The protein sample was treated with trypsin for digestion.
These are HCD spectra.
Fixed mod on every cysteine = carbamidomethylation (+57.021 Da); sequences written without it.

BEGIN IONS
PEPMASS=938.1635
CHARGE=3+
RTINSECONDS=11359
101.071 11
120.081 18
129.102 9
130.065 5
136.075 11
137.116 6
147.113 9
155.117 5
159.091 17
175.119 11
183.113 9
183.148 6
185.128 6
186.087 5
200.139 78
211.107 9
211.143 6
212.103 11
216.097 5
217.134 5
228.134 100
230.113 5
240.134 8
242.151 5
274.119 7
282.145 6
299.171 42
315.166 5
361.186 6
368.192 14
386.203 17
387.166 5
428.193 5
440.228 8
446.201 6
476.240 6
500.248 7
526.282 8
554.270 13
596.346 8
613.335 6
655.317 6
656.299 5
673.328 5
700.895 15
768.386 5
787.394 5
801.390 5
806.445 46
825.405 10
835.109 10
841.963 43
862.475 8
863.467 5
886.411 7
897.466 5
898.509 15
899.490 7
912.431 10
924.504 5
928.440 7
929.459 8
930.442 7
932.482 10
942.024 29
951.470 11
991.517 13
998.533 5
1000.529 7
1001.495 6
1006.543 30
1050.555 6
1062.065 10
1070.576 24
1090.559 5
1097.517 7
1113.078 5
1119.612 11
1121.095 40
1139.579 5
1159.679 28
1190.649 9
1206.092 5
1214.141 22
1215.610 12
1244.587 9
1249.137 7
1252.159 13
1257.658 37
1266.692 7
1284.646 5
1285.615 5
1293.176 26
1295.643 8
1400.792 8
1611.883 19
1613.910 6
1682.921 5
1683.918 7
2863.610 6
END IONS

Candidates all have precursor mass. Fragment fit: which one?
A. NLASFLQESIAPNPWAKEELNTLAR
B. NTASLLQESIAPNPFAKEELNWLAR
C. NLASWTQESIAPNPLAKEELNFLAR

Chosen: C (NLASWTQESIAPNPLAKEELNFLAR). b and y ions matched: 7 for A, 2 for B and 25 for C.

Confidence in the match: 99%
Fragment matches: 175.119 y1 | 862.475 y7 | 991.517 y8 | 1119.612 y9 | 1190.649 y10 | 1400.792 y12 | 700.895 y12^2+ | 1611.883 y14 | 806.445 y14^2+ | 1682.921 y15 | 841.963 y15^2+ | 898.509 y16^2+ | 942.024 y17^2+ | 1006.543 y18^2+ | 1070.576 y19^2+ | 1121.095 y20^2+ | 1214.141 y21^2+ | 1257.658 y22^2+ | 1293.176 y23^2+ | 228.134 b2 | 299.171 b3 | 386.203 b4 | 673.328 b6 | 801.390 b7 | 930.442 b8 | 1062.065 y19-NH3^2+ | 1249.137 y22-NH3^2+ | 1284.646 y23-NH3^2+ | 211.107 b2-NH3 | 282.145 b3-NH3 | 368.192 b4-H2O | 554.270 b5-H2O | 655.317 b6-H2O | 656.299 b6-NH3 | 912.431 b8-H2O | 200.139 a2 | 932.482 prec-NH3^3+ | 183.148 internal PL-CO | 185.128 internal LA | 211.143 internal PL | 212.103 internal PN | 230.113 internal TQ | 274.119 internal SW | 446.201 internal ASWT | 101.071 immonium Q | 120.081 immonium F | 159.091 immonium W | 1683.918 y15 iso1